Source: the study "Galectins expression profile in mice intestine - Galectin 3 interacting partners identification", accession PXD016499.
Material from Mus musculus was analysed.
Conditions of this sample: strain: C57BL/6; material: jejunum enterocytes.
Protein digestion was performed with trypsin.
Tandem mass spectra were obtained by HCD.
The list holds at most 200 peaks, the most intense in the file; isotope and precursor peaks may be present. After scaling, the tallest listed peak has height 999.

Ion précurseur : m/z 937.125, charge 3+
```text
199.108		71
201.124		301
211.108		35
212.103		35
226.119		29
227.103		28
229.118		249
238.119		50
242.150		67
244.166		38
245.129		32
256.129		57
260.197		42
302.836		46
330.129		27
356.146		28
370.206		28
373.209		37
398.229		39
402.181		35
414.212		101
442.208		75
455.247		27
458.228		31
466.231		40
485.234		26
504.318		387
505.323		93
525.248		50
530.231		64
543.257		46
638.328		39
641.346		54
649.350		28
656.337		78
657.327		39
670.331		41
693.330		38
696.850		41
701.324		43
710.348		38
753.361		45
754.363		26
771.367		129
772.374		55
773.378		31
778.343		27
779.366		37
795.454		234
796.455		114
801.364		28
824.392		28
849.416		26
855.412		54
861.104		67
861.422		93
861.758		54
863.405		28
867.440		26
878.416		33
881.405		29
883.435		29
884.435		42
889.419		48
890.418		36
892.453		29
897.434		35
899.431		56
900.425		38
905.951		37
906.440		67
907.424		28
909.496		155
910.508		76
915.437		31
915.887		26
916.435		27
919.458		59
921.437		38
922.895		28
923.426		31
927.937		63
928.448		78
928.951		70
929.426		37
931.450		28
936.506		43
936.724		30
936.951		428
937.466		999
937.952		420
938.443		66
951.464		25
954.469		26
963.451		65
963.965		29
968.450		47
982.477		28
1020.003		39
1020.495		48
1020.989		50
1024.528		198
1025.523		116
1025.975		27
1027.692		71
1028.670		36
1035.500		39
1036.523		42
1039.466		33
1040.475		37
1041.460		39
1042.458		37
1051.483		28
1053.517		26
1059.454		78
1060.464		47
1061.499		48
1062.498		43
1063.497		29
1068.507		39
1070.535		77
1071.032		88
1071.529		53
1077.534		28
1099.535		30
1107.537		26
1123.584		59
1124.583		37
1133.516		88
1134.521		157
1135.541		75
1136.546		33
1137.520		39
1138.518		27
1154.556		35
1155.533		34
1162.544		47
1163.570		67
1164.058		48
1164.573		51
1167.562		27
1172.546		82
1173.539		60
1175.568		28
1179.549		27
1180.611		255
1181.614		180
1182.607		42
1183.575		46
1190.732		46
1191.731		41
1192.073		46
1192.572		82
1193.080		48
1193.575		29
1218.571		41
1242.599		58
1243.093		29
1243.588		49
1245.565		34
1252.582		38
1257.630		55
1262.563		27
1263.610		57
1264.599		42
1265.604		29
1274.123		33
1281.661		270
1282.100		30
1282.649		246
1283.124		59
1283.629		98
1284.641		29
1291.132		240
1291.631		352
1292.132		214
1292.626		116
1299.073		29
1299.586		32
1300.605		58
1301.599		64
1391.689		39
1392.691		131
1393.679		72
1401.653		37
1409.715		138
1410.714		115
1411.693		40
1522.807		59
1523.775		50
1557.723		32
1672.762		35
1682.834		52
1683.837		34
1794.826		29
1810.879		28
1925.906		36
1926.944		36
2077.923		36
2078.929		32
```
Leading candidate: (+26.02)-TTPTGWTLDQC(+57.02)IQTGVDNPGHPFIK 70%; else something else 30%
Peaks accounted for:
* 199.11 = internal-TP
* 201.12 = a2
* 211.11 = b2-H2O
* 212.10 = internal-NP
* 229.12 = b2
* 238.12 = internal-PTG-H2O
* 242.15 = internal-IQ
* 245.13 = internal-PF
* 256.13 = internal-PTG
* 260.20 = y2
* 398.23 = y7++
* 402.18 = internal-QC(+57.02)I
* 442.21 = internal-PTGW
* 455.25 = y8++
* 458.23 = internal-TLDQ
* 466.23 = b5-H2O
* 504.32 = y4
* 505.32 = y4 isotope
* 543.26 = internal-PTGWT
* 649.35 = internal-PGHPFI
* 656.34 = internal-PTGWTL
* 696.85 = y13-NH3++
* 753.36 = b7-H2O
* 754.36 = b7-H2O isotope
* 771.37 = b7
* 772.37 = b7 isotope
* 773.38 = b7 2nd isotope
* 795.45 = y7
* 796.46 = y7 isotope
* 897.43 = y16-NH3++
* 905.95 = y16++
* 909.50 = y8
* 931.45 = prec-NH3+++
* 954.47 = y17-H2O++
* 963.45 = y17++
* 1020.00 = y18++
* 1024.53 = y9
* 1025.52 = y9 isotope
* 1070.54 = y19++
* 1071.03 = y19++ isotope
* 1071.53 = y19++ 2nd isotope
* 1123.58 = y10
* 1124.58 = y10 isotope
* 1154.56 = y20-H2O++
* 1163.57 = y20++
* 1180.61 = y11
* 1181.61 = y11 isotope
* 1183.58 = y21-NH3++
* 1242.60 = y22++
* 1243.09 = y22++ isotope
* 1243.59 = y22++ 2nd isotope
* 1281.66 = y12
* 1291.13 = y23++
* 1291.63 = y23++ isotope
* 1292.13 = y23++ 2nd isotope
* 1292.63 = y23++ 3rd isotope
* 1392.69 = y13-NH3
* 1409.72 = y13
* 1410.71 = y13 isotope
* 1522.81 = y14
* 1682.83 = y15
* 1683.84 = y15 isotope
* 1810.88 = y16
* 1925.91 = y17